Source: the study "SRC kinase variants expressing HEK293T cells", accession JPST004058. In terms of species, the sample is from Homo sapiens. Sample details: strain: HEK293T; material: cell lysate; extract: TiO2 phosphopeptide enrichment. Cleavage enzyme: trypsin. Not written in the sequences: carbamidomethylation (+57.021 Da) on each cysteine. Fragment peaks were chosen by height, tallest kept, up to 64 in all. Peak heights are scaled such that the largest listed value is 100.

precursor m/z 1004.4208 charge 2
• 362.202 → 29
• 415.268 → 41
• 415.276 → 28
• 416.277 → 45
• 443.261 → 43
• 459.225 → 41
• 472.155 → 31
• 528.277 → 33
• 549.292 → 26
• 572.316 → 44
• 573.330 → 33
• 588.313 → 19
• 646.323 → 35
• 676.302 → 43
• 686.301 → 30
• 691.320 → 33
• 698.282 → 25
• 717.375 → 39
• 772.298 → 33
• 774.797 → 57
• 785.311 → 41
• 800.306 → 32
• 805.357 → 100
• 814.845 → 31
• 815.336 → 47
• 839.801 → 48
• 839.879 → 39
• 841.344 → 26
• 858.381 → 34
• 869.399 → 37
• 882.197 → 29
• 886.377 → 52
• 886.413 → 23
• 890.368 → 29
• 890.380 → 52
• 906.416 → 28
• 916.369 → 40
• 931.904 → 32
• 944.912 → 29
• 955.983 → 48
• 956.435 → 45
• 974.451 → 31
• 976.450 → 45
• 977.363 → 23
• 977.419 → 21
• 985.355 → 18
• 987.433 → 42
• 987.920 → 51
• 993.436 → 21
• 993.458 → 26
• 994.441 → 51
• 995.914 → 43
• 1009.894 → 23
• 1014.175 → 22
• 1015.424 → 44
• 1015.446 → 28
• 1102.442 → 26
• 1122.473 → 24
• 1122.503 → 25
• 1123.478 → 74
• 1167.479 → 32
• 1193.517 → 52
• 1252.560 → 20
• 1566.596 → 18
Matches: {"LMVVEY(ph)AESTNNCQAAK": "90%"}
Formula: C80H131N22O32PS2
Precursor error: -10.4 ppm
Share of listed intensity explained: 30%
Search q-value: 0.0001
Organism: Homo sapiens
Order taken from the database: L1-V4, N12-K17
Interpreted peaks:
- 691.320: y6
- 805.357: y7
- 906.416: y8
- 993.436: y9
- 1122.473: y10
- 1193.517: y11
- 443.261: b4
- 572.316: b5
- 815.336: b6
- 886.377: b7
- 1015.424: b8
- 1102.442: b9
- 774.797: y13-NH3 2+
- 858.381: a7
- 995.914: prec-NH3 2+
- 459.225: internal MVVE